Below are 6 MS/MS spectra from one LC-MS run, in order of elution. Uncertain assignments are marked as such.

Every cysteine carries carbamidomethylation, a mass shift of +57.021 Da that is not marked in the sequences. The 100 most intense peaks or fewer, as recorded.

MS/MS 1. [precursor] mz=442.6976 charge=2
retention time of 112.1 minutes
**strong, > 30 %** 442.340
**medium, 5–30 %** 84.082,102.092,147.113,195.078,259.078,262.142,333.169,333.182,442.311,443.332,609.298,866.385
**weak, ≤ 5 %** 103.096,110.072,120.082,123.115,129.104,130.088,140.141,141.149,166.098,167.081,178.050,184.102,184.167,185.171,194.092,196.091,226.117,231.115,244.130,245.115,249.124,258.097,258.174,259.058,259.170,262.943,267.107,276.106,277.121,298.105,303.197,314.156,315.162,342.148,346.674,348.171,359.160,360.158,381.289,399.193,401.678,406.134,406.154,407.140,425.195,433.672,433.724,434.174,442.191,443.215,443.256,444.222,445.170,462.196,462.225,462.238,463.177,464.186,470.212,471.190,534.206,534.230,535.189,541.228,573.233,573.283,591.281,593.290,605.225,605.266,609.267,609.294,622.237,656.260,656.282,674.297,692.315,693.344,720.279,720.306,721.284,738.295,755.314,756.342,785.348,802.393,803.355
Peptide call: QM[+15.9949]FEADK (98%)
Formula: C37H57N9O14S
Share of listed intensity explained: 19%
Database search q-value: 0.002
Interpreted peaks: b2-NH3 259.078, y3 333.182, y2 262.142, y1 147.113, imm. K-NH3 84.082, y4 462.225, y1-H2O 129.104, y1-NH3 130.088, b3-NH3 406.154, b4-NH3 535.189, imm. F 120.082, b4-H2O 534.206, b6 738.295, y5-H2O 591.281, b2 276.106, y2-NH3 245.115, precursor-NH3^2 434.174, y2-H2O 244.130, y5 609.294, y6 756.342, b2-H2O 258.097, b6-H2O 720.279

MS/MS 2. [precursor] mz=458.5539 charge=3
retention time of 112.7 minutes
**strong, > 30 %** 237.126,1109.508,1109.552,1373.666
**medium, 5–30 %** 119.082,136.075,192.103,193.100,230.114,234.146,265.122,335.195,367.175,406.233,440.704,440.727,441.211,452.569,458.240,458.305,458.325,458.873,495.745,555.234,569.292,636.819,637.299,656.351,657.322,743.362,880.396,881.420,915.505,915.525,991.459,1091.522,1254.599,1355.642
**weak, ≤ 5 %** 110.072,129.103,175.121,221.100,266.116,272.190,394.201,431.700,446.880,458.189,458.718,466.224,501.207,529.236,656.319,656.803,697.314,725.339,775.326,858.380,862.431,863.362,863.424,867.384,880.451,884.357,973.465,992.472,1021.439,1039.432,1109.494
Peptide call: TYTQHSSYATSK (98%)
Formula: C59H88N16O22
Share of listed intensity explained: 49%
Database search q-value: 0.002
Interpreted peaks: a2 237.126, y10 1109.508, y7 743.362, y10-H2O 1091.522, y11^2 636.819, y11-H2O 1254.599, b2 265.122, y9-NH3 991.459, imm. Y 136.075, y8 880.396, y4 406.233, internal TQ 230.114, y8^2 isotope 441.211, y5 569.292, y2 234.146, y8^2 440.704, internal TQH 367.175, y9-H2O^2 495.745, y3 335.195, y8-H2O isotope 863.424, y8-H2O^2 431.700, y8-H2O 862.431, imm. H 110.072, y1-H2O 129.103, y6 656.319, y8-NH3 863.362, y7-H2O 725.339, b9-H2O 1021.439, y9-NH3 isotope 992.472, b9 1039.432

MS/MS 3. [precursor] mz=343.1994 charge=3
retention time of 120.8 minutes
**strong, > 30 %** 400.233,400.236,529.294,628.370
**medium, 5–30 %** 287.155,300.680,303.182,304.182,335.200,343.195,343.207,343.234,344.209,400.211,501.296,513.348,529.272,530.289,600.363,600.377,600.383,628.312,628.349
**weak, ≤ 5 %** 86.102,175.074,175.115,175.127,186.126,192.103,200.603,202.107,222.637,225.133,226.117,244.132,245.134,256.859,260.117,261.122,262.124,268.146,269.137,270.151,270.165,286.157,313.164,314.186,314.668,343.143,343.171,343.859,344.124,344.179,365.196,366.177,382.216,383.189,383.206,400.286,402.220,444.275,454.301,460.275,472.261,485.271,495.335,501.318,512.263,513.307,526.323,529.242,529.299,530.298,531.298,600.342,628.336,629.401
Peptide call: FRPAGVPQR (85%)
Formula: C46H74N16O11
Share of listed intensity explained: 48%
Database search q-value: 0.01
Interpreted peaks: y3 400.233, b5 529.294, b6 628.349, a6 600.363, b5 isotope 530.289, a5 501.296, y2 303.182, b2 304.182, b2-NH3 287.155, y1 175.115, y5-NH3^2 270.151, internal GVPQ 382.216, b2-H2O 286.157, b3-H2O 383.206, b4 472.261, internal PQ 226.117, y6^2 314.186, b5 2nd isotope 531.298, y3-NH3^2 192.103, a4 444.275, b5-NH3 512.263, b5 isotope 530.298

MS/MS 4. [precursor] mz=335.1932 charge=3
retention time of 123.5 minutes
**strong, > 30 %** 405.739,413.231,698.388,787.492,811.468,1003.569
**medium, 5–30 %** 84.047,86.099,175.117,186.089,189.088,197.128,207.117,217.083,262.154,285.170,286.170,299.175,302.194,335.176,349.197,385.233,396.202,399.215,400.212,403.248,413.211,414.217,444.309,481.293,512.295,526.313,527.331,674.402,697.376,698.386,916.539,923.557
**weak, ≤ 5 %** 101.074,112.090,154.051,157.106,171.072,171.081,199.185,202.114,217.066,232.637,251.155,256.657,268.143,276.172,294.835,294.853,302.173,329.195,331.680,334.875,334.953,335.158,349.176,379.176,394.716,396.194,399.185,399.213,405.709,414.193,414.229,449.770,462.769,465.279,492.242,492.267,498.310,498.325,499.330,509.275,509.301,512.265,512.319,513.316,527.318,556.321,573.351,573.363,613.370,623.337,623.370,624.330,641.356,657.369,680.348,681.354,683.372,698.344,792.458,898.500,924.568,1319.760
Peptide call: unassigned
Several fragments fit a peptide of similar m/z: RQQLLGQLHSR, charge 4, m/z 334.70; its peaks: y1 175.117, y2 262.154, b2 285.170, y3 399.213, b3 413.231, y4 512.295, b4 526.313, y6 697.376

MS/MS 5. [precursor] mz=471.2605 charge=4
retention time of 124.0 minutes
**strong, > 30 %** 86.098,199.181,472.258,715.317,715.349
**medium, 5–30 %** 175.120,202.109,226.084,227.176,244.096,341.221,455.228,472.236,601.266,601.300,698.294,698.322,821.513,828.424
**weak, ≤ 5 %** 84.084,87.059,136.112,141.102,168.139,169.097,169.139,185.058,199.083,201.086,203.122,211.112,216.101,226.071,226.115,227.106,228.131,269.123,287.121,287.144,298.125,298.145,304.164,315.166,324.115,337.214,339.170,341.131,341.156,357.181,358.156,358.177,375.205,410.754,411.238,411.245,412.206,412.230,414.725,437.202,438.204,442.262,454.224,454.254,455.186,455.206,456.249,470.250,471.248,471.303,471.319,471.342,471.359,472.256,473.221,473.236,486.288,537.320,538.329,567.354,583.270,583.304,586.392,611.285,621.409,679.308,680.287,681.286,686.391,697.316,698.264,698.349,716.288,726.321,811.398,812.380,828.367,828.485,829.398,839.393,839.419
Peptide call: DLKPENVFIDKEGHIK (35%) / SGKKVSVPVTAANNPAGER (5%)
More than one sequence is compatible with the scan.
Interpreted peaks for the leading candidate: imm. L/I 86.098, b5 583.304, imm. K-NH3 84.084, b4 454.254, b2-H2O 211.112
Probably mixed in: LLNEPAER, charge 2, m/z 471.26; its peaks: y1 175.120, b2 227.176, y2 304.164, b3 341.221, y4 472.256, y5 601.300, y7 828.424

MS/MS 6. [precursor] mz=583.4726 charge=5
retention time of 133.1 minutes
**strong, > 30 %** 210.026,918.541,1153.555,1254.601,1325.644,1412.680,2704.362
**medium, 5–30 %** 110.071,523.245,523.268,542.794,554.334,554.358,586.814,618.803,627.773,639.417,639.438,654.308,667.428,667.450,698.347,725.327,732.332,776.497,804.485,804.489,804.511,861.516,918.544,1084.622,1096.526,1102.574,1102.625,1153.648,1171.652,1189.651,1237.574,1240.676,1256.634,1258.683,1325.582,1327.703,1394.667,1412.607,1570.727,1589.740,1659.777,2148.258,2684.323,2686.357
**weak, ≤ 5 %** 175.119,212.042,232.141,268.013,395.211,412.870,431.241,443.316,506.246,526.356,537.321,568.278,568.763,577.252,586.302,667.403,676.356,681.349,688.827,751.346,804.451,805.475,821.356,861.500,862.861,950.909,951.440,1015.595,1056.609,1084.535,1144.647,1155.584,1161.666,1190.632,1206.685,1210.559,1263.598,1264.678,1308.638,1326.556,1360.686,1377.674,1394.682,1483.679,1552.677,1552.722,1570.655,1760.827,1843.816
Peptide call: unidentified

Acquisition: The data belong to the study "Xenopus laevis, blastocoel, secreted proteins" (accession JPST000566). Biological source: Xenopus laevis. NanoLC-MS/MS with miniaturized spray columns on Orbitrap Fusion Lumos, TripleTOF 5600 or Q Exactive. Digested with trypsin.